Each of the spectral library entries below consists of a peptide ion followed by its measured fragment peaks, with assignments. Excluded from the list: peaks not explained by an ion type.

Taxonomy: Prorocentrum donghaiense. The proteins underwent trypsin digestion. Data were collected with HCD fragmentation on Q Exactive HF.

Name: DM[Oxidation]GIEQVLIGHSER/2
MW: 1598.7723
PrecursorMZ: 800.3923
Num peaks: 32
110.071 71 immonium H
143.118 95 int GI-CO
171.113 70 int GI
175.119 299 y1
199.070 161 b2-CH4SO
240.097 68 int EQ-H2O
256.091 155 b3-CH4SO
258.109 72 int EQ
263.069 598 b2
302.081 87 b3-H2O
304.162 74 y2
318.148 68 int M[Oxidation]GI
320.090 722 b3
391.193 214 y3
405.180 515 a4
433.173 186 b4
498.218 74 b5-CH4SO
528.251 216 y4
562.219 92 b5
585.273 999 y5
690.278 64 b6
698.356 508 y6
725.346 64 b7-CH4SO
789.339 113 b7
811.440 778 y7
910.509 425 y8
1021.538 80 y9-NH3
1038.567 398 y9
1149.598 80 y10-H2O
1150.585 81 y10-NH3
1167.611 681 y10
1337.715 192 y12
Certainty: 0.99

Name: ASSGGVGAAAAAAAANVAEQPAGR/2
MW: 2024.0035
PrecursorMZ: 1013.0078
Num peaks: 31
175.119 125 y1
232.140 154 y2
400.230 999 y4
431.225 182 a6
441.204 144 b6-H2O
459.219 134 b6
498.225 167 b7-H2O
528.289 408 y5
569.265 261 b8-H2O
587.278 159 b8
640.305 264 b9-H2O
657.330 196 y6
658.316 202 b9
711.342 183 b10-H2O
728.367 416 y7
729.356 233 b10
782.379 119 b11-H2O
800.388 162 b11
827.433 134 y8
853.416 118 b12-H2O
871.424 120 b12
941.477 346 y9
994.505 137 y10-H2O
1083.553 675 y11
1154.589 829 y12
1225.626 915 y13
1296.663 794 y14
1367.701 727 y15
1438.737 596 y16
1509.776 165 y17
1566.794 475 y18
Certainty: 0.99

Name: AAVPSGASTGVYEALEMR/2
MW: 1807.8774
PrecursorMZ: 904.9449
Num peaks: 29
115.087 212 a2
129.103 59 int GV-CO
136.075 139 immonium Y
143.081 613 b2
157.097 408 int GV
169.134 82 int VP-CO
175.119 363 y1
185.092 485 int PS
197.129 359 int VP
216.098 128 int SGA
224.102 330 int PSG-H2O
242.113 582 int PSG
242.149 247 b3
306.159 581 y2
313.150 869 int PSGA
400.180 244 int PSGAS
435.200 221 y3
548.283 142 y4
619.320 386 y5
748.366 278 y6
911.422 820 y7
1010.496 206 y8
1067.519 999 y9
1168.564 635 y10
1255.596 983 y11
1326.639 192 y12
1383.653 600 y13
1470.689 431 y14
1567.740 835 y15
Certainty: 0.99

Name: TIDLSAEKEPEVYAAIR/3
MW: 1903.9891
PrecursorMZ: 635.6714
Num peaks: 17
102.055 50 immonium E
136.076 249 immonium Y
159.076 47 int SA
175.119 149 y1
187.144 999 a2
201.123 149 int LS
215.139 185 b2
229.117 68 int ID
240.132 126 int EK-H2O
258.144 106 int EK
330.164 184 b3
430.276 70 y4
593.342 120 y5
692.408 65 y6
918.505 393 y8
1047.540 160 y9
1175.646 30 y10
Certainty: 0.99